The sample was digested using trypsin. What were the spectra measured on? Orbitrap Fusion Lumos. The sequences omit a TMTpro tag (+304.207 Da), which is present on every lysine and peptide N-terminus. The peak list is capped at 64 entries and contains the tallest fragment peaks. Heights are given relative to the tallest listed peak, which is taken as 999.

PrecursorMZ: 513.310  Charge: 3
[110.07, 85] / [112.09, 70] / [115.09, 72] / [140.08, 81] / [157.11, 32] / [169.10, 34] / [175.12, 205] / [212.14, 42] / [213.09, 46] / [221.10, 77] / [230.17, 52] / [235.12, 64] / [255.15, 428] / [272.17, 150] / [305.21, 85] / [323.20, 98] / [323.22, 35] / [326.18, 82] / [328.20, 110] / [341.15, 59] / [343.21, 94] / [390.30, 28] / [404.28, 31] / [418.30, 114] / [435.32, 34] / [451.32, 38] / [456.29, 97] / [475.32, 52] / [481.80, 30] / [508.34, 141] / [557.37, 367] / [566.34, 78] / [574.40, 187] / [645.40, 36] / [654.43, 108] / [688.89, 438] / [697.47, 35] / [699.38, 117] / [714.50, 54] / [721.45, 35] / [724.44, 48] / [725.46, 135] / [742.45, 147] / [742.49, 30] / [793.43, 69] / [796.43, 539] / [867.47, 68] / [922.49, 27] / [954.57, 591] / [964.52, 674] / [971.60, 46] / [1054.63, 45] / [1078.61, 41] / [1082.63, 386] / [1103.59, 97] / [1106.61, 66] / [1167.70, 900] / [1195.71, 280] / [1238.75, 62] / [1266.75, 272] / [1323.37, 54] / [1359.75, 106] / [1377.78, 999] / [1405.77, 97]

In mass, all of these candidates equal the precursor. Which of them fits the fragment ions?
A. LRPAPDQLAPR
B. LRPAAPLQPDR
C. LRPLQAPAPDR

A

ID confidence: secure, 99%
Identified fragments: 175.12: y1 +R; 272.17: y2 +P; 343.21: y3 +A; 456.29: y4 +L; 699.38: y6 +DQ; 796.43: y7 +P; 867.47: y8 +A; 964.52: y9 +P; 418.30: b1 +L; 574.40: b2 +R; 742.49: b4 +PA; 954.57: b6 +PD; 1082.63: b7 +Q; 1195.71: b8 +L; 1266.75: b9 +A; 157.11: y1-18; 255.15: y2-17; 326.18: y3-17; 1103.59: y10-17; 557.37: b2-17; 654.43: b3-17; 725.46: b4-17; 390.30: a1; 714.50: a4; 1054.63: a7; 1238.75: a9; 169.10: int PA; 213.09: int PD; 341.15: int PDQ; 112.09: imm R-17; 305.21: cleaved tag